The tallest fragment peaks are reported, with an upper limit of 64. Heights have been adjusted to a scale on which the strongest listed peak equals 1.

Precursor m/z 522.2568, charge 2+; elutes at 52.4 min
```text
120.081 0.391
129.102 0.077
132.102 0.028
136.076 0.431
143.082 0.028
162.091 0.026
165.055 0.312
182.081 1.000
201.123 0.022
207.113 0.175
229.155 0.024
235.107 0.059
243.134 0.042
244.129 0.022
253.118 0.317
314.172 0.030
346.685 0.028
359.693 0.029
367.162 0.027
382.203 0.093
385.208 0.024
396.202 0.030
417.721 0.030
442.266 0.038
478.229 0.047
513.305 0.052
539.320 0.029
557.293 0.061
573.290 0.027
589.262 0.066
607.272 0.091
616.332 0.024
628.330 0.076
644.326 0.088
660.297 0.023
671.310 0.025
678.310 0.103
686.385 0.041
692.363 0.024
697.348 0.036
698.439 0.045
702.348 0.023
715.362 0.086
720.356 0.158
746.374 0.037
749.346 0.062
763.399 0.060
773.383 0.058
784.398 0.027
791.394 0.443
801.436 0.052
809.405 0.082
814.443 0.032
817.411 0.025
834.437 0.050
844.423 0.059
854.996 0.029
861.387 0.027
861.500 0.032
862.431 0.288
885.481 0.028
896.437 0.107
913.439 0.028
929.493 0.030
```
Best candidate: FSDKELAAY, probability 99%
Modified residues: none; Molecular formula: C48H70N10O16; Calculated monoisotopic mass: 1042.4971 Da; Precursor error: +1.8 ppm; Explained intensity: 70%; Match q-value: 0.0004; Protein: Phosphatidylcholine translocator ABCB4 (ABCB4, P21439); Protein positions: 241-249; Neutral mass: 1042.499 Da
Interpreted peaks: 120.081: imm F; 136.076: imm Y; 143.082: int(AA); 182.081: y1; 207.113: a2; 235.107: b2; 243.134: int(EL); 244.129: int(DK); 253.118: y2; 314.172: int(ELA); 385.208: int(ELAA); 396.202: b7++; 442.266: int(KELA); 478.229: b4; 589.262: b5-H2O; 607.272: b5; 692.363: a6; 702.348: b6-H2O; 720.356: b6; 763.399: a7; 773.383: b7-H2O; 791.394: b7; 809.405: y7; 834.437: a8; 844.423: b8-H2O; 862.431: b8; 896.437: y8

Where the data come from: Sample species: Homo sapiens. Recorded for this sample: extract: HLA-I bound peptides (immunoprecipitation). The peptides under study were measured in the absence of a protease digestion step. Mass spectrometer Orbitrap Fusion Lumos, fragmentation HCD.